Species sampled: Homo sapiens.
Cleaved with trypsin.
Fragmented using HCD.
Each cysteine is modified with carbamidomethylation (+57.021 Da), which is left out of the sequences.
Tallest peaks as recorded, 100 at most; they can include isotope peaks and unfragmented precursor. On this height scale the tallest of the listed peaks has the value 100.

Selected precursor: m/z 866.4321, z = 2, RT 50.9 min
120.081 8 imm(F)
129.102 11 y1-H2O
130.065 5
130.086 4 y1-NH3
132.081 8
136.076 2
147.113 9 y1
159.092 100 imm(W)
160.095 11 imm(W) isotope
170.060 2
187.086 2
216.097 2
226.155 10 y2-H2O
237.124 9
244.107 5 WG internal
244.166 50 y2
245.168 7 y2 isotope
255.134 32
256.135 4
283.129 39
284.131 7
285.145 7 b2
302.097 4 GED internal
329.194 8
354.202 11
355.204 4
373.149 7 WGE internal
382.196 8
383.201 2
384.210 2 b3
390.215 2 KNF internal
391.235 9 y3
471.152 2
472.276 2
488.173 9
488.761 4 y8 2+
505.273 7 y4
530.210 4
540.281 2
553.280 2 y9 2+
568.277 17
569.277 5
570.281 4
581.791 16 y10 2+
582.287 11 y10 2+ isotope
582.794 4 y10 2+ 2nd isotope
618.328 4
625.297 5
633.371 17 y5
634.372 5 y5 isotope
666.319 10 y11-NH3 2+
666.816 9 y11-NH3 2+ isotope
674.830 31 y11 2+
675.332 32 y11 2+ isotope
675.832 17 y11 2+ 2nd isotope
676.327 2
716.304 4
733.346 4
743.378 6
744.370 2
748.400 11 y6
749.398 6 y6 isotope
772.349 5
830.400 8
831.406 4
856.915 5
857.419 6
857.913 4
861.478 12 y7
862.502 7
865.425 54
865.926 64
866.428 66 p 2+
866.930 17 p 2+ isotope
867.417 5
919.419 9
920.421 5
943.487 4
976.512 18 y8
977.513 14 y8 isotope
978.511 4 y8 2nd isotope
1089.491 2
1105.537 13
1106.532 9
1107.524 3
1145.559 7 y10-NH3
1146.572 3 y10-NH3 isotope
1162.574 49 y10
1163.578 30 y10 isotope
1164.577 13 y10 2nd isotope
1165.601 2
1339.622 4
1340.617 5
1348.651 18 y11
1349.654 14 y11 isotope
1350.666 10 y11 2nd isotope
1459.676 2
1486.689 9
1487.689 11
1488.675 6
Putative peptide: [Acetyl]-ELVWGEDLDKNFPK
Probability: 0.99
Mods: acetylation on the N-terminus
Molecular formula: C80H118N18O25
Theoretical neutral mass: 1730.8516 Da
Precursor mass error: -1.1 ppm
From protein: Protein-lysine methyltransferase METTL21C (METTL21C, Q5VZV1)
Order not shown by the fragments: E1-L2